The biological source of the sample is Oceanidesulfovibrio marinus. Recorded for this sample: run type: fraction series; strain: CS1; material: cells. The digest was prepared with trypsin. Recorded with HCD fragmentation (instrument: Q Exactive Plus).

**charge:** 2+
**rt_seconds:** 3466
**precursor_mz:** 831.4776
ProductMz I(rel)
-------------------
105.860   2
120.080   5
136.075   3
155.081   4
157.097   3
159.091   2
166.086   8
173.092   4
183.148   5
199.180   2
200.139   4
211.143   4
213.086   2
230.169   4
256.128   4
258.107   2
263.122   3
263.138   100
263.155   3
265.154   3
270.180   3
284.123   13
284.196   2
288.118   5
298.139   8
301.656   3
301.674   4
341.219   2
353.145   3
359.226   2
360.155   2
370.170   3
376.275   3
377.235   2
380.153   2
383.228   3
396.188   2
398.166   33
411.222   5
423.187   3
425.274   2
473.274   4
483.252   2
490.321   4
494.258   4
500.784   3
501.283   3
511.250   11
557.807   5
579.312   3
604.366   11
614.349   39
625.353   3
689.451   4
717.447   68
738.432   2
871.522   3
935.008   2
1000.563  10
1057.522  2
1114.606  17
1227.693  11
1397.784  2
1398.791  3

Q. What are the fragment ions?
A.
m/z 166.086: y1
m/z 265.154: y2
m/z 377.235: b1
m/z 490.321: b2
m/z 604.366: b3
m/z 717.447: b4
m/z 871.522: b6
m/z 1000.563: b7
m/z 1114.606: b8
m/z 1227.693: b9
m/z 1397.784: b11
m/z 689.451: a4
m/z 270.180: internal IGV
m/z 284.123: internal PGE
m/z 284.196: internal LIG
m/z 341.219: internal LNL
m/z 398.166: internal PGEN
m/z 511.250: internal PGENL
m/z 120.080: imm(F)
m/z 230.169: intact tag
m/z 1398.791: b11 iso1

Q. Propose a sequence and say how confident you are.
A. (+229.16)-FLNLPGENLIGVF
Estimated probability: 99%